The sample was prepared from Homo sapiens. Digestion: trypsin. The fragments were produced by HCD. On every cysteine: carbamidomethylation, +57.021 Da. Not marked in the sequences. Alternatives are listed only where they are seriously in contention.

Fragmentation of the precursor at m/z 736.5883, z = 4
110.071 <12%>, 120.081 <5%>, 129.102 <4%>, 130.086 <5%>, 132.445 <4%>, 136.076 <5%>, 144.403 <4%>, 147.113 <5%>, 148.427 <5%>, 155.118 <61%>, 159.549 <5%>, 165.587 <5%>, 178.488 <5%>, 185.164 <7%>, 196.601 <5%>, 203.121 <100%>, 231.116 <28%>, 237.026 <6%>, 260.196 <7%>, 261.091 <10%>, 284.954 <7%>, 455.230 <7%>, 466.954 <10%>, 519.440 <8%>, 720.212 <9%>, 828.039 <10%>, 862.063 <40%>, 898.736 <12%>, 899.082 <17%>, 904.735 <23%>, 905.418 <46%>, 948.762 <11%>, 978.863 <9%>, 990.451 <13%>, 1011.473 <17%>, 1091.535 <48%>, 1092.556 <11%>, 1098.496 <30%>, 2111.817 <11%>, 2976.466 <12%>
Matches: {"VMETSAQSSGDHQEQHVSVQEMQELK at M+1": "probable, 90%"}
Mods: none | Formula: C119H192N36O47S2 | Matched intensity: 47% | Protein: Nucleoprotein TPR (TPR, P12270) | Order not shown by the fragments: V1-M2, E3-T4, S5-Q7, G10-V17, S18-E24
Explained peaks:
203.12	a2
1091.54	y9
1098.50	y19 2+
231.12	b2
904.74	y24 3+
1011.47	y17 2+
110.07	immonium H
828.04	y22 3+
261.09	int. ME
260.20	y2
130.09	y1-NH3
147.11	y1
129.10	y1-H2O